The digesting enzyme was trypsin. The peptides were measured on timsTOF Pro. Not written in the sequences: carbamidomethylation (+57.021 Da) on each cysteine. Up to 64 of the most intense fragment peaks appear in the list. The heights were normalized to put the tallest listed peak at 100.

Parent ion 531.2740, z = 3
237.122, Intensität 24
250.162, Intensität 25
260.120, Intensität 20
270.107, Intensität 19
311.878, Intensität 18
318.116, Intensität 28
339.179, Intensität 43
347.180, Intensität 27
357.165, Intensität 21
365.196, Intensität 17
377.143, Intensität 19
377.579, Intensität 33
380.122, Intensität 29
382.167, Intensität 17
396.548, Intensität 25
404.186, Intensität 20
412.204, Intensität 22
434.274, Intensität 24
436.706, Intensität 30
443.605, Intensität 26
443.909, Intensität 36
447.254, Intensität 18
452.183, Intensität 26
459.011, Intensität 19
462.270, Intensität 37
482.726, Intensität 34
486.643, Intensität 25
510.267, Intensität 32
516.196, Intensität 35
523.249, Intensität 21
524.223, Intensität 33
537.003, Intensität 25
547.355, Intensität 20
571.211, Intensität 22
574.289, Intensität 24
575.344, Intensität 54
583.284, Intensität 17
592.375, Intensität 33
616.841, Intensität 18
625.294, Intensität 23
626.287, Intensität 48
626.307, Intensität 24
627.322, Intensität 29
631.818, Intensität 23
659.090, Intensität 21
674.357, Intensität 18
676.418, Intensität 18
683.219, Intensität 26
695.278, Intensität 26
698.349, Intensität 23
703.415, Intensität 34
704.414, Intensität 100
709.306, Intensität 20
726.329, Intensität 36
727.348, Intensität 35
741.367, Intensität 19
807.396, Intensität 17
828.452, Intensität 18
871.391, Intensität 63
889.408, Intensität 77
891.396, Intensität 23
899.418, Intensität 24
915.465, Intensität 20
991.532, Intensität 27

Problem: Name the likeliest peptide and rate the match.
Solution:
  KAVYLQYTDATYR	near certain

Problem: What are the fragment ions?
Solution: 434.274 a4, 462.270 b4, 510.267 y4, 625.294 y5, 703.415 b6, 709.306 y6-NH3, 871.391 y7-H2O, 889.408 y7

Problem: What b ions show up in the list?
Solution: b4 and b6.

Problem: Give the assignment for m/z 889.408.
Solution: The annotation at m/z 889.408 is y7, which stands for the last 7 residues (YTDATYR), charge 1+.

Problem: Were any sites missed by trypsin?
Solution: n = 1; after K1.